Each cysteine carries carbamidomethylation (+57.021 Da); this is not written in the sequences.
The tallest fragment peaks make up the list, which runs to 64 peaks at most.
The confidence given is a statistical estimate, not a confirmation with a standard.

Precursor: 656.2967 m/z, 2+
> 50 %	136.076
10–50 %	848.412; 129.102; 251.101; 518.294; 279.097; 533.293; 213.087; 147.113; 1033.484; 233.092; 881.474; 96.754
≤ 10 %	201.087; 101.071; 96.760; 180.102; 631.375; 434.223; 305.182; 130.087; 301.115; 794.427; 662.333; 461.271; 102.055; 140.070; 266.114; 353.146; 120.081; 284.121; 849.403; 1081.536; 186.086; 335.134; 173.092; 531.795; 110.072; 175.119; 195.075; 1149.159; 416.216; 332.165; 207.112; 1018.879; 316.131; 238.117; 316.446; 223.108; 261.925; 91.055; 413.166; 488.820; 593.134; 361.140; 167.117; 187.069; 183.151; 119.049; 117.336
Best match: YDGQWEVEGTK
Confidence: 0.99
Formula: C58H82N14O21
Precursor error: +0.7 ppm
Explained intensity: 57%
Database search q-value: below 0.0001
Protein: Calnexin (TRIADDRAFT_50321, B3RYH9)
Location: 24-34
Neutral mass: 1310.579 Da
Order taken from the database: Y1-D2, G3-Q4, G9-T10
Marked peaks: 101.071 immonium Q, 102.055 immonium E, 129.102 y1-18, 130.087 y1-17, 136.076 immonium Y, 147.113 y1, 186.086 int. GQ, 187.069 int. EG, 251.101 a2, 279.097 b2, 301.115 int. DGQ, 305.182 y3, 316.131 int. WE, 416.216 y4-18, 434.223 y4, 533.293 y5, 662.333 y6, 848.412 y7, 1033.484 y9
Likely co-fragmented peptide: ETAESYIGSQVK [z=2] - 461.271 y4, 518.294 y5, 631.375 y6, 881.474 y8

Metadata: The specimen is from Trichoplax sp. H2. Protein digestion was performed with trypsin. Fragmentation by HCD; spectra measured on Q Exactive.